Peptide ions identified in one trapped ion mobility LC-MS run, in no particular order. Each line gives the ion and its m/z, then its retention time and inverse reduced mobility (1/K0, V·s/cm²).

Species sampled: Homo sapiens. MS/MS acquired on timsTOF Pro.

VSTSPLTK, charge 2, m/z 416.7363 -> 1/K0 0.769, RT 22.0 min
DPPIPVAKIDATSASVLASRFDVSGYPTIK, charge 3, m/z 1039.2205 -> 1/K0 1.082, RT 99.3 min
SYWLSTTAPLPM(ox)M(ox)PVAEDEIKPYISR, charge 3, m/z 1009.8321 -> 1/K0 1.054, RT 81.1 min
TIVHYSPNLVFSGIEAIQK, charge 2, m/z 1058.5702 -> 1/K0 1.247, RT 77.6 min
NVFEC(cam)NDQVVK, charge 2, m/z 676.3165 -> 1/K0 0.957, RT 39.9 min
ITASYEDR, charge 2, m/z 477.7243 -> 1/K0 0.809, RT 21.7 min
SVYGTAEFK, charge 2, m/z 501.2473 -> 1/K0 0.834, RT 34.9 min
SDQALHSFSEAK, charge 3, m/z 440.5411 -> 1/K0 0.774, RT 26.2 min
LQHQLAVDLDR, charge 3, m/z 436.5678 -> 1/K0 0.763, RT 38.0 min
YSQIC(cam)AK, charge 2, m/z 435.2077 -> 1/K0 0.795, RT 15.4 min
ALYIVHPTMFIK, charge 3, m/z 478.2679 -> 1/K0 0.866, RT 67.2 min
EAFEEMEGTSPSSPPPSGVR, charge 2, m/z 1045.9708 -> 1/K0 1.170, RT 48.5 min
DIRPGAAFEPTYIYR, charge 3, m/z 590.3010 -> 1/K0 0.832, RT 62.3 min
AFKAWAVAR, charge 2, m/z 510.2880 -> 1/K0 0.870, RT 35.1 min
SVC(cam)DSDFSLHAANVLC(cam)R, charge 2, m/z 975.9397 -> 1/K0 1.160, RT 58.3 min
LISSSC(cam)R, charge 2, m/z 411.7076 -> 1/K0 0.770, RT 12.9 min
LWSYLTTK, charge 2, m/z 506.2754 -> 1/K0 0.872, RT 52.8 min
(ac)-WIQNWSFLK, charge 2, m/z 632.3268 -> 1/K0 0.953, RT 82.6 min
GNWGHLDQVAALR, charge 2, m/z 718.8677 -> 1/K0 0.999, RT 52.0 min
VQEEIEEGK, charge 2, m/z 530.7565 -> 1/K0 0.856, RT 20.7 min
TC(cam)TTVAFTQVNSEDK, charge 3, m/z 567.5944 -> 1/K0 0.881, RT 41.8 min
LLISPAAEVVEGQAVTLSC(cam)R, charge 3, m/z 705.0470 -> 1/K0 0.976, RT 80.9 min
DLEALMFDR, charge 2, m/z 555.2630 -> 1/K0 0.889, RT 75.5 min
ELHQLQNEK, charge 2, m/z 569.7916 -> 1/K0 0.883, RT 13.4 min
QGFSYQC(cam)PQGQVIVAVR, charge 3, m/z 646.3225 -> 1/K0 0.897, RT 60.3 min
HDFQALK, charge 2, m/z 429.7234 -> 1/K0 0.801, RT 20.3 min
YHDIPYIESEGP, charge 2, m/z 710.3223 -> 1/K0 0.990, RT 57.1 min
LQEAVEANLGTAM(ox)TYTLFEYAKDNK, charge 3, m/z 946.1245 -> 1/K0 1.169, RT 94.6 min
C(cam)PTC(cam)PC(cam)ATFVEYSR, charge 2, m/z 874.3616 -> 1/K0 1.111, RT 50.1 min
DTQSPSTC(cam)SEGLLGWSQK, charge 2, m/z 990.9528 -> 1/K0 1.144, RT 60.6 min
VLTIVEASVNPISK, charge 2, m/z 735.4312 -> 1/K0 1.029, RT 65.2 min
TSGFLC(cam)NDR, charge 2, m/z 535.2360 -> 1/K0 0.865, RT 29.6 min
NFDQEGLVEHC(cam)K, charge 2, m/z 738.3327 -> 1/K0 1.016, RT 33.1 min
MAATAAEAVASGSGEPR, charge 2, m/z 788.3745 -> 1/K0 1.029, RT 49.8 min
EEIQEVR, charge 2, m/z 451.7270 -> 1/K0 0.812, RT 21.7 min
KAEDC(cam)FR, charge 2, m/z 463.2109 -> 1/K0 0.791, RT 3.8 min